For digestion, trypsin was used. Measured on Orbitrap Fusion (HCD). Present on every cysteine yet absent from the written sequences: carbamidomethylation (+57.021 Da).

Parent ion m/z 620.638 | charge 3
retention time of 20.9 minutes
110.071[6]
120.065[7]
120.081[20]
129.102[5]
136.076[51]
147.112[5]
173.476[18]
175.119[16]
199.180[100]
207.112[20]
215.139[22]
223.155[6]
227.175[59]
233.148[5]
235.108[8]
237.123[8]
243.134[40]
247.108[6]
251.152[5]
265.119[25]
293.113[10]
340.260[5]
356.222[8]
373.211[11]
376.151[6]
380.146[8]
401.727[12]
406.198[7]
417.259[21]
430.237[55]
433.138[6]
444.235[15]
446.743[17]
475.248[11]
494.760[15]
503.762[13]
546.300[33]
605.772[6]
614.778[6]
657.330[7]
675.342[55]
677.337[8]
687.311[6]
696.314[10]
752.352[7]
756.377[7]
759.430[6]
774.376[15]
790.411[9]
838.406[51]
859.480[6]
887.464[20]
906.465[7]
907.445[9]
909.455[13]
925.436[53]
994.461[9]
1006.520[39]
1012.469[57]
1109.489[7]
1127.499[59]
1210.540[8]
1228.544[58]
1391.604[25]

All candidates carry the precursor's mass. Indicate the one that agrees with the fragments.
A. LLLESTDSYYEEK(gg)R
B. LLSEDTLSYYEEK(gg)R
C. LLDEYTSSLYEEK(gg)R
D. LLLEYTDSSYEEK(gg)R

Which one? D, LLLEYTDSSYEEK(gg)R.

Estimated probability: 0.99
Fragment matches:
136.076 → imm(Y)
175.119 → y1
199.180 → a2
215.139 → LE-CO internal
227.175 → b2
237.123 → YT-CO internal
243.134 → LE internal
247.108 → YT-H2O internal
265.119 → YT internal
293.113 → EY internal
340.260 → b3
380.146 → YTD internal
406.198 → LEY internal
417.259 → y2
546.300 → y3
605.772 → y9-H2O^2
614.778 → y9^2
657.330 → y4-H2O
675.342 → y4
696.314 → y10^2
838.406 → y5
925.436 → y6
994.461 → y7-H2O
1012.469 → y7
1109.489 → y8-H2O
1127.499 → y8
1210.540 → y9-H2O
1228.544 → y9
1391.604 → y10